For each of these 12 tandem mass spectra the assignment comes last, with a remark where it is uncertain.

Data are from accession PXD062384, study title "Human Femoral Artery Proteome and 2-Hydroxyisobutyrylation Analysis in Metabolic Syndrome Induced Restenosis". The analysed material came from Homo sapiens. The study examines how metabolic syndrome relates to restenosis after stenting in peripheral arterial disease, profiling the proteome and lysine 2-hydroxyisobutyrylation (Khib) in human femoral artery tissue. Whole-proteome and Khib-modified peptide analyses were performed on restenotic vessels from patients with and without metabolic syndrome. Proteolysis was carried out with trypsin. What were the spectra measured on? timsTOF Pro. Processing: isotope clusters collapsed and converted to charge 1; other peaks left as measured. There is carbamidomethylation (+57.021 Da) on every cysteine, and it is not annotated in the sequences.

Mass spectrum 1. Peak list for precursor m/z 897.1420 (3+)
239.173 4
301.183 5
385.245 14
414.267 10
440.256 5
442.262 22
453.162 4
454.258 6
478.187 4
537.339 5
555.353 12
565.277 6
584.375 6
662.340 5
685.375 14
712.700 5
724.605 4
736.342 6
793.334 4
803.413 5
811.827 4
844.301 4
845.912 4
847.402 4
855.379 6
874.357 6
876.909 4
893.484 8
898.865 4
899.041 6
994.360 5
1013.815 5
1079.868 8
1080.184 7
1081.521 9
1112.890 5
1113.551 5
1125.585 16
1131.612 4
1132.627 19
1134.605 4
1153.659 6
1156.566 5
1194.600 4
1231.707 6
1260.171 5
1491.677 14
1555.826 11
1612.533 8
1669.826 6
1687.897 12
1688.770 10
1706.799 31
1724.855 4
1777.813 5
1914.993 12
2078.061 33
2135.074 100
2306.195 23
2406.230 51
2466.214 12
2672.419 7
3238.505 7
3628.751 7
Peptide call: GLITGIGYEVMVSGFTQGHQTKPLR [highly likely, 90%]
Fragment matches: 385.245 b4 | 440.256 y7 2+ | 442.262 b5 | 537.339 b6-H2O | 555.353 b6 | 685.375 y12 2+ | 893.484 y16 2+ | 1134.605 b11 | 1194.600 y22-H2O 2+ | 1260.171 y23 2+ | 1555.826 y14 | 1669.826 y15-NH3 | 1914.993 y17 | 2078.061 y18 | 2135.074 y19 | 2406.230 y22

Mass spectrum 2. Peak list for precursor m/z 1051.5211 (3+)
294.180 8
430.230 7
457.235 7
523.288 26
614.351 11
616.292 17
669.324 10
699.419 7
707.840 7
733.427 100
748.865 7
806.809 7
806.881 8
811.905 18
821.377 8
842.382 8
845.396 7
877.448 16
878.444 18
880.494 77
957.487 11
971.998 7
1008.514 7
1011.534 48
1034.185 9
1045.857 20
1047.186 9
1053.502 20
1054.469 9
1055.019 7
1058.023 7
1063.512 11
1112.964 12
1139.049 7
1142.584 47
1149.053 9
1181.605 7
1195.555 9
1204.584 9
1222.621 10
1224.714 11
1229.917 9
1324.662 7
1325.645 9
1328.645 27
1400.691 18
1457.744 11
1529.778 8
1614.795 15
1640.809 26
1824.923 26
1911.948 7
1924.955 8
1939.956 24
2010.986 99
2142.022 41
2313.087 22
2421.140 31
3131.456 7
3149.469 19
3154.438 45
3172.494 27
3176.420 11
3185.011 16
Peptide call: VIDELSSCHAVLSTQLADAMMFPITQFK [highly likely, 90%]
Fragment matches: 294.180 y2 | 430.230 internal-LSTQ | 457.235 b4 | 523.288 y4 | 733.427 y6 | 811.905 b15-H2O 2+ | 877.448 b16 2+ | 880.494 y7 | 1011.534 y8 | 1045.857 parent-NH3 3+ | 1142.584 y9 | 1324.662 b12 | 1328.645 y11 | 1640.809 b15 | 1824.923 b17 | 1911.948 a18 | 1924.955 y17-NH3 | 1939.956 b18 | 2010.986 b19 | 2142.022 b20

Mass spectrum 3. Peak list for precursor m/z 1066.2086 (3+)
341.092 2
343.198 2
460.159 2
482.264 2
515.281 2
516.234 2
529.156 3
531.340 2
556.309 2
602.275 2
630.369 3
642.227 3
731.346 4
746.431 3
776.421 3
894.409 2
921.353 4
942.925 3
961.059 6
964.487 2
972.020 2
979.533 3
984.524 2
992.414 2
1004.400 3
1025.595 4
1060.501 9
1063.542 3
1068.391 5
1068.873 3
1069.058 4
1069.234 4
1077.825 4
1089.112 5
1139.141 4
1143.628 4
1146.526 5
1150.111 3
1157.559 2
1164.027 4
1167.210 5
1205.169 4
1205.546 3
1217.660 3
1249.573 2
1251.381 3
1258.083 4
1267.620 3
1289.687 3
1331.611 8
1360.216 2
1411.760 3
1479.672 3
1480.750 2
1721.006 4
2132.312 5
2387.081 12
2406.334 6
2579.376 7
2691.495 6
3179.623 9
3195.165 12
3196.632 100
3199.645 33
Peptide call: SCEELGNMVQELSGLHVLVNQLSENLKR [about even, 60%]
Fragment matches: 921.353 b8 | 1089.112 y19 2+ | 1289.687 y23 2+ | 2691.495 y24

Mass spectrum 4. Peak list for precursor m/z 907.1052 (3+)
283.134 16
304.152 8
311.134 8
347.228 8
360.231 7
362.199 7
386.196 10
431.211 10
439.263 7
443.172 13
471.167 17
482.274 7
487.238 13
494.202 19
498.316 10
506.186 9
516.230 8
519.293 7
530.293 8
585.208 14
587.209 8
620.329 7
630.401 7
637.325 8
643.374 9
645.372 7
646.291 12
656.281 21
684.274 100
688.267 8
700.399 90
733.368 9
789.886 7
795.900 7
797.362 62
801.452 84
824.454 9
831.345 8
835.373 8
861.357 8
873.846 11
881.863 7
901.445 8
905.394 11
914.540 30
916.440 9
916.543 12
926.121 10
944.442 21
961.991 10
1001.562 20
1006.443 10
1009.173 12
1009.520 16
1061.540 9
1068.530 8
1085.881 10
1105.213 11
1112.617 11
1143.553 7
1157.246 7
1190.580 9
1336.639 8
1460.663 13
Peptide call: [Gln->pyro-Glu]-QGAACNVLFVNSVDMESLTGPQAISK [highly likely, 90%]
Fragment matches: 311.134 b4 | 347.228 y3 | 431.211 internal-ESLT | 443.172 a5 | 471.167 b5 | 585.208 b6 | 643.374 y6 | 656.281 a7 | 684.274 b7 | 700.399 y7 | 797.362 b8 | 801.452 y8 | 901.445 parent-NH3 3+ | 914.540 y9 | 916.440 a9 | 944.442 b9 | 961.991 y18 2+ | 1001.562 y10 | 1009.520 y19-H2O 2+

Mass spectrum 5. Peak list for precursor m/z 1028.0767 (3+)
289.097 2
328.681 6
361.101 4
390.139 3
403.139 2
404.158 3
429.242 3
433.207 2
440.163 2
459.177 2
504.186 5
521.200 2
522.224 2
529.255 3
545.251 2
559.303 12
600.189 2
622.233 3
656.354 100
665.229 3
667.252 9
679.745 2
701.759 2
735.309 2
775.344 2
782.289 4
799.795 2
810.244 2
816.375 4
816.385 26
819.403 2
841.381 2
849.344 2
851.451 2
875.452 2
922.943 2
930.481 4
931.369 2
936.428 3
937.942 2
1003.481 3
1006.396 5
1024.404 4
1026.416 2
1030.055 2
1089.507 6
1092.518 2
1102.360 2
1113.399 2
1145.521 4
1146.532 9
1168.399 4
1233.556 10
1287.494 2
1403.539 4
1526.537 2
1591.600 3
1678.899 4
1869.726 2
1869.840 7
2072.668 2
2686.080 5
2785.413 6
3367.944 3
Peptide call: TCQNYDLECMSMGCVSGCLCPPGMVR [highly likely, 90%]
Fragment matches: 289.097 internal-CQ | 328.681 y6 2+ | 390.139 b3 | 403.139 internal-CQN | 404.158 internal-GCVS | 504.186 b4 | 521.200 internal-QNYD | 545.251 y9 2+ | 559.303 y5 | 656.354 y6 | 667.252 b5 | 775.344 y14 2+ | 782.289 b6 | 816.385 y7 | 1006.396 b8-H2O | 1024.404 b8 | 1089.507 y9 | 1146.532 y10 | 1233.556 y11

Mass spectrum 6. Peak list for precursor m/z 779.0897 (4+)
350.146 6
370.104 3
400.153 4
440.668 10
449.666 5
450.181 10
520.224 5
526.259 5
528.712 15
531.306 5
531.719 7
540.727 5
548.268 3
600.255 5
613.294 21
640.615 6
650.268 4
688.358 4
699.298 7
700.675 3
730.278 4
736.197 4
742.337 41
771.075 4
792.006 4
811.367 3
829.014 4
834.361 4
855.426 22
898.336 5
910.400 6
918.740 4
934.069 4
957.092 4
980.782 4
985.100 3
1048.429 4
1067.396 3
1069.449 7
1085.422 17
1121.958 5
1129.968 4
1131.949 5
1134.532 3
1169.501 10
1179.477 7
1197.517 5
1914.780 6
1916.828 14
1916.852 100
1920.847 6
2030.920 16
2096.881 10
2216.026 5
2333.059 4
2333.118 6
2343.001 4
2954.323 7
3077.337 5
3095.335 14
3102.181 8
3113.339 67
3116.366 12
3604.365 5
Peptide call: CPESDHTAWIPFHGHCYYIESSYTR [highly likely, 90%]
Fragment matches: 440.668 b8-H2O 2+ | 449.666 b8 2+ | 526.259 y4 | 613.294 y5 | 699.298 b17 3+ | 742.337 y6 | 834.361 b20 3+ | 855.426 y7 | 898.336 b8 | 910.400 y14 2+ | 985.100 y24 3+ | 1048.429 b17 2+ | 1129.968 b18 2+ | 1169.501 a10 | 1179.477 b10-H2O | 1197.517 b10 | 1914.780 b16-H2O | 1916.828 y15 | 2216.026 y17 | 3113.339 parent

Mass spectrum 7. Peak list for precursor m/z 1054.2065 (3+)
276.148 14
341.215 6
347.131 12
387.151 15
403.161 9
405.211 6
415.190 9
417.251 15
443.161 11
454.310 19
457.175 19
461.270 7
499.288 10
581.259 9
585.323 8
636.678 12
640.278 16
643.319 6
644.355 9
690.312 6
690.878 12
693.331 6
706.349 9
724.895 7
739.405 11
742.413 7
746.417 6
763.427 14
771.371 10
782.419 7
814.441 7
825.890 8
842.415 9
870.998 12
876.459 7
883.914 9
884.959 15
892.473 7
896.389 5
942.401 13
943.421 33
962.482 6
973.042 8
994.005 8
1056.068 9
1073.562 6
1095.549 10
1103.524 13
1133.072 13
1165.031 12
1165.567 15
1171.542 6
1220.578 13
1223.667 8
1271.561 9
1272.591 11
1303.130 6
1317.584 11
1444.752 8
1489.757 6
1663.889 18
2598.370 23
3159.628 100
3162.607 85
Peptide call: VVVRPVEDGEIQGVWLLTEVDHWNNEK [about even, 60%]
Fragment matches: 454.310 b4 | 690.312 y5 | 739.405 b14 2+ | 842.415 y13 2+ | 942.401 y7 | 1271.561 y10 | 1663.889 b15

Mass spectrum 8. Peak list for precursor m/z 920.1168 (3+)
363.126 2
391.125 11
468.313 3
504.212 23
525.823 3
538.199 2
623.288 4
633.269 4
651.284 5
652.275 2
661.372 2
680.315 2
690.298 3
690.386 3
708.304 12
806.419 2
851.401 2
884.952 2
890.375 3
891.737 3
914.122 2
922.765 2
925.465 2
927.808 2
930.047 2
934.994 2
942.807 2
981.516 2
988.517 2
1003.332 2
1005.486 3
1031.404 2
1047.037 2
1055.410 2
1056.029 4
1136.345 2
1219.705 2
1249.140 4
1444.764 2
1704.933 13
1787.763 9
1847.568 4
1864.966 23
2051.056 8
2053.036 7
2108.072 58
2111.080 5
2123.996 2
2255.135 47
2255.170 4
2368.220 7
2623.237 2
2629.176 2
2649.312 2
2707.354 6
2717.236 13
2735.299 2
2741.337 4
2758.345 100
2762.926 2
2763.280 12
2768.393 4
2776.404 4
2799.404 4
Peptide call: TCEIFGWCPVEVDDDIPRPALLR [highly likely, 90%]
Fragment matches: 391.125 b3 | 468.313 y8 2+ | 504.212 b4 | 525.823 y9 2+ | 623.288 a5 | 633.269 b5-H2O | 651.284 b5 | 690.298 b6-H2O | 690.386 y12 2+ | 708.304 b6 | 914.122 parent-H2O 3+ | 1249.140 y21 2+ | 1704.933 y15 | 1864.966 y16 | 2051.056 y17 | 2108.072 y18 | 2255.135 y19 | 2368.220 y20 | 2758.345 parent

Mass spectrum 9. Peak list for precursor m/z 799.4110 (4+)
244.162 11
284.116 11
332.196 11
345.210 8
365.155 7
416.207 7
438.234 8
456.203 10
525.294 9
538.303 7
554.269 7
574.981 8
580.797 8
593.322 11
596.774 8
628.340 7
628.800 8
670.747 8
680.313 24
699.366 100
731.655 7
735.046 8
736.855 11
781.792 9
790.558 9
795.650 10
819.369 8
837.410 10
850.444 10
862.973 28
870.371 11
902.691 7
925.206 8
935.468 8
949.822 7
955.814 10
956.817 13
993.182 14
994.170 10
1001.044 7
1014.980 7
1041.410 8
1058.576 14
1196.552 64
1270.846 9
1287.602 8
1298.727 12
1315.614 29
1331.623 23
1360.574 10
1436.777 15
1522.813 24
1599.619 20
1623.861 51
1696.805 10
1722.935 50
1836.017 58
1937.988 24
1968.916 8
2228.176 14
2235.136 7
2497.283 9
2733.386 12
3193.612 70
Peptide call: AFLMQHAPANDYLVTSHIHLHVPEGATPK [highly likely, 90%]
Fragment matches: 244.162 y2 | 332.196 b3 | 345.210 y3 | 574.981 y16 3+ | 593.322 y11 2+ | 680.313 b12 2+ | 699.366 y7 | 736.855 b13 2+ | 1196.552 b11 | 1298.727 y12 | 1522.813 y14 | 1623.861 y15 | 1722.935 y16 | 1836.017 y17 | 2228.176 y20

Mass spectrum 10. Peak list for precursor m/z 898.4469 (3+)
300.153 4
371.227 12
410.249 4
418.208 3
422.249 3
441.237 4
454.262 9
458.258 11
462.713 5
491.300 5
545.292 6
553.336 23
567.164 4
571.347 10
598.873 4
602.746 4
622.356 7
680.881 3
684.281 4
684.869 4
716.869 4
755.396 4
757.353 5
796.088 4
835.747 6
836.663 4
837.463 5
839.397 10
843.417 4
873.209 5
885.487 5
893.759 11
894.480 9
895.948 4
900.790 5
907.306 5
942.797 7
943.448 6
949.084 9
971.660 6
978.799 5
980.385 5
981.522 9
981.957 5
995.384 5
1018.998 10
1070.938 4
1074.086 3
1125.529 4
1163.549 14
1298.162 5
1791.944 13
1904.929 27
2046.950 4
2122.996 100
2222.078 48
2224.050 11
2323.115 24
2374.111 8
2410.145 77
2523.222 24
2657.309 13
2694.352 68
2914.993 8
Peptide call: VAISTVSMNLENCLFHSNITSDLK [highly likely, 90%]
Fragment matches: 371.227 b4 | 454.262 b5-H2O | 545.292 y5-H2O | 553.336 b6-H2O | 571.347 b6 | 839.397 y14 2+ | 895.948 y15 2+ | 943.448 b17-H2O 2+ | 1904.929 y16 | 2122.996 y18 | 2222.078 y19 | 2323.115 y20 | 2410.145 y21 | 2523.222 y22

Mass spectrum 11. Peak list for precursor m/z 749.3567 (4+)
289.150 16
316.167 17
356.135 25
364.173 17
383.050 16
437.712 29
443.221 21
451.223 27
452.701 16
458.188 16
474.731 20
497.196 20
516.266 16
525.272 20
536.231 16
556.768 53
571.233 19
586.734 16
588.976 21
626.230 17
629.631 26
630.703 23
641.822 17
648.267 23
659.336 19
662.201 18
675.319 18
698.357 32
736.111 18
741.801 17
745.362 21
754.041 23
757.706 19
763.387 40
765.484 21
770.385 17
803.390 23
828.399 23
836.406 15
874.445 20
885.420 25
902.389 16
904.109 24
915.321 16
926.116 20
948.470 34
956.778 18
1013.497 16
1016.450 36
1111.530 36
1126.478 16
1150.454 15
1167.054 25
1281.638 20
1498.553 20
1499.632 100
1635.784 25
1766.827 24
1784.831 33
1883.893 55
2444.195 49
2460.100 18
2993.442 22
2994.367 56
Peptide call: NSSYVHGGVDASGKPQEAVYGQNDIHHK [highly likely, 90%]
Fragment matches: 316.167 y5-H2O 2+ | 437.712 y7-NH3 2+ | 474.731 y8 2+ | 525.272 internal-PQEAV | 763.387 y6 | 948.470 y8 | 1016.450 b10 | 1111.530 y9 | 1281.638 y11 | 1635.784 y14 | 1766.827 b18-H2O | 1784.831 b18 | 1883.893 b19 | 2444.195 y23

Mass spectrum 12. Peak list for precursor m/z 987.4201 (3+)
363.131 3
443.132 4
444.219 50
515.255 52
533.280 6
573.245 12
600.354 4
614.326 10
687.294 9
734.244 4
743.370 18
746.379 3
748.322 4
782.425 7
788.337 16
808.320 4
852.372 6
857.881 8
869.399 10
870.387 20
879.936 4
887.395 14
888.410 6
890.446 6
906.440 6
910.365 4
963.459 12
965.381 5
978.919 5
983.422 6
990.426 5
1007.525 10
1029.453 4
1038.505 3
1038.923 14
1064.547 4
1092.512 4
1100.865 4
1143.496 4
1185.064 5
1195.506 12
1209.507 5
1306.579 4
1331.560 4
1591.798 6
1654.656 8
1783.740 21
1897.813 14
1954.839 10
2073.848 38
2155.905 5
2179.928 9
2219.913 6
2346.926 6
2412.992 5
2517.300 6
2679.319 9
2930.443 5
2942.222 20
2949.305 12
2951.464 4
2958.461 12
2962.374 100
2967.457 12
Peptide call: NGQCINTVGSFQCQCNEGYEVAPDGR [almost certain, 99%]
Fragment matches: 443.132 b4-NH3 | 444.219 y4 | 515.255 y5 | 573.245 b5 | 614.326 y6 | 687.294 b6 | 743.370 y7 | 788.337 b7 | 869.399 b8-H2O | 870.387 b8-NH3 | 887.395 b8 | 888.410 y8-H2O | 906.440 y8 | 963.459 y9 | 965.381 y16 2+ | 1092.512 y10 | 1306.579 b12 | 1654.656 y14 | 2073.848 y18 | 2155.905 y19-NH3 | 2346.926 b20